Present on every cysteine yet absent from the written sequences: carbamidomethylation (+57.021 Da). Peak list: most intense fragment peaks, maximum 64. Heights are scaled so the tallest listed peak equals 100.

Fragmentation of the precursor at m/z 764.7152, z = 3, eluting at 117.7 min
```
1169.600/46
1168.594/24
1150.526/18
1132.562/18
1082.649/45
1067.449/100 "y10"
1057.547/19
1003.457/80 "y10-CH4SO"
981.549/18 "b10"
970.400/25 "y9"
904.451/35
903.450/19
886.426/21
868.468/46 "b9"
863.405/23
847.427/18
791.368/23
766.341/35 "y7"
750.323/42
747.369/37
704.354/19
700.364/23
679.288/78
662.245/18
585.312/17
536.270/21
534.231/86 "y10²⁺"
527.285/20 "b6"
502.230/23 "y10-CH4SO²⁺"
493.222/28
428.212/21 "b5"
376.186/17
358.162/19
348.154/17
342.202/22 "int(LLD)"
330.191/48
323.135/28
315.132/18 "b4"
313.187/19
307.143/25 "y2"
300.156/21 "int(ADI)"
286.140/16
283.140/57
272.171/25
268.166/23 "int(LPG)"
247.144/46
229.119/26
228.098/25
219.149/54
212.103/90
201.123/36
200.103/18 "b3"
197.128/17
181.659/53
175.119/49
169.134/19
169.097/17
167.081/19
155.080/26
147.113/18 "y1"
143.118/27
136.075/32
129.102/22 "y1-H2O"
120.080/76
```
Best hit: AGADIVLLDLMLPGM[Oxidation]SGTDVCK
Confidence in the match: 99%
Mods: oxidation on M15
Theoretical neutral mass: 2291.1211 Da
Mass error: +1.2 ppm
Share of listed intensity explained: 30%
Backbone bonds with an ion: 11 of 21
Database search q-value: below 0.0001
Source protein: Sensory transduction protein RegX3 (regX3, P9WGL9)
Position in protein: 44-65
Protein's organism: Mycobacterium tuberculosis
Precursor neutral mass: 2291.124 Da
Order not fixed by the main ion series: A1-A3, L7-D9, M11-L12, G14-M15, S16-V20

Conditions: Organism: Mycobacterium tuberculosis H37Rv. The digest was prepared with trypsin. Note that the instrument was Orbitrap Eclipse.